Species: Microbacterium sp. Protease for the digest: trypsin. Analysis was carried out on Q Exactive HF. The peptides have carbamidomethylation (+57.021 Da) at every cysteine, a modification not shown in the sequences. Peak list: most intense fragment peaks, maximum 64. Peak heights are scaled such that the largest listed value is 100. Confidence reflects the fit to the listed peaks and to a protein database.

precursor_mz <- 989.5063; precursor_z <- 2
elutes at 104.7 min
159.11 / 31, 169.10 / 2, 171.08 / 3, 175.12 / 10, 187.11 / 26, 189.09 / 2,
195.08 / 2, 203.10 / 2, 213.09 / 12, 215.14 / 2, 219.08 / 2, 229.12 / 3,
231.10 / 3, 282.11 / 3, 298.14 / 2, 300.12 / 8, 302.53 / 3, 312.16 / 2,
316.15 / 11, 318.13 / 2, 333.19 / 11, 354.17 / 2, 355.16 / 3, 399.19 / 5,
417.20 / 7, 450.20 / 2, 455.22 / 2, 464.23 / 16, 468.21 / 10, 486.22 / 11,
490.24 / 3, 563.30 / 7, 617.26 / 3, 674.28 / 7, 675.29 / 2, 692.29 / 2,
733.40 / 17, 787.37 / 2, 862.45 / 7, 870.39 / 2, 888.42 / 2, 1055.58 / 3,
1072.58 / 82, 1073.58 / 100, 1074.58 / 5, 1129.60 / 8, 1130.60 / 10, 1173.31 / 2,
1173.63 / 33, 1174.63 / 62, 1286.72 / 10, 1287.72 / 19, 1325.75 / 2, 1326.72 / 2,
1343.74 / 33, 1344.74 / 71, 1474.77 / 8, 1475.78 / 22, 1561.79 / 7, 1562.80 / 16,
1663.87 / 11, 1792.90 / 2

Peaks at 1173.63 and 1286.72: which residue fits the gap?
The gap amounts to 113.09; the matching residue is leucine or isoleucine (L/I) at residue mass 113.08.

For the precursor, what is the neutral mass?
M = (m/z − 1.00728) × 2 = 1976.998 Da.

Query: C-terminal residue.
Arginine (R).

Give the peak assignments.
175.12 [y1 +R], 333.19 [y3 +GT], 464.23 [y4 +M], 563.30 [y5 +V], 733.40 [y7 +GL], 862.45 [y8 +E], 1072.58 [y10 +PL], 1173.63 [y11 +T], 1286.72 [y12 +L], 1343.74 [y13 +G], 1474.77 [y14 +M], 1561.79 [y15 +S], 187.11 [b2 +SV], 316.15 [b3 +E], 417.20 [b4 +T], 692.29 [b7 +SMG], 1326.72 [y13-NH3], 169.10 [b2-H2O], 298.14 [b3-H2O], 399.19 [b4-H2O], 486.22 [b5-H2O], 617.26 [b6-H2O], 674.28 [b7-H2O], 787.37 [b8-H2O], 888.42 [b9-H2O], 159.11 [a2], 171.08 [TS-H2O internal], 189.09 [TS internal], 203.10 [ET-CO internal], 213.09 [ET-H2O internal], 215.14 [LT internal], 219.08 [SM internal], 229.12 [VE internal], 231.10 [ET internal], 300.12 [ETS-H2O internal], 318.13 [ETS internal], 1073.58 [y10 13C]

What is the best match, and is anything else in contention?
SVETSMGLTPLEGLVMGTR
Confidence: confident, 99%

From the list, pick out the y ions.
y1, y3, y4, y5, y7, y8, y10, y11, y12, y13, y14 and y15.

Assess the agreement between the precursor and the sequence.
m/z (calc) = 989.5028; error = +3.5 ppm.

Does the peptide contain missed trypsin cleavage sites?
Zero missed sites.